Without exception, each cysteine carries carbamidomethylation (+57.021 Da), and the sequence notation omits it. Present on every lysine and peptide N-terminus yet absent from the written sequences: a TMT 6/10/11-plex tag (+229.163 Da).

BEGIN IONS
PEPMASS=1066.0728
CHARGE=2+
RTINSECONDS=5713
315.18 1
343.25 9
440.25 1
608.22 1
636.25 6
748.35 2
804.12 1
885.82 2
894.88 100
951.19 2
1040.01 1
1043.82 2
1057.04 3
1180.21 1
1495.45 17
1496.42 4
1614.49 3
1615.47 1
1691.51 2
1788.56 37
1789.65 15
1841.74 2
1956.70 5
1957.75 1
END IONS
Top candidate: LPPVPFAQTFGTNLEDR
Conf.: 99%
Modifications: only the fixed ones
Precursor error: -0.1 ppm
Share of listed intensity explained: 93%
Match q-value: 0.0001
Source protein: Microtubule-associated protein 2 (Map2, P20357)
Order not fixed by the main ion series: P2-V4, P5-F10, G11-E15
Assigned peaks: b1 at 343.25, b4 at 636.25, y13++ at 748.35, y7 at 804.12, y16-H2O++ at 885.82, y16++ at 894.88, p-H2O++ at 1057.04, y13 at 1495.45, y13 iso1 at 1496.42, y16 at 1788.56, y16 iso1 at 1789.65, b15 at 1841.74, b16 at 1956.70, b16 iso1 at 1957.75

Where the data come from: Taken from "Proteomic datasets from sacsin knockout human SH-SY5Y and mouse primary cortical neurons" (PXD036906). Species sampled: Mus musculus. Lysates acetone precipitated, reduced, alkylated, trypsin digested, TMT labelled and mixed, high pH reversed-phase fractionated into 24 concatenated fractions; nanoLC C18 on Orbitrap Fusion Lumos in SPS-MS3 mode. The enzyme used for digestion was trypsin. Ion dissociation was performed by CID. Expect fragment mass errors of up to 0.5 m/z.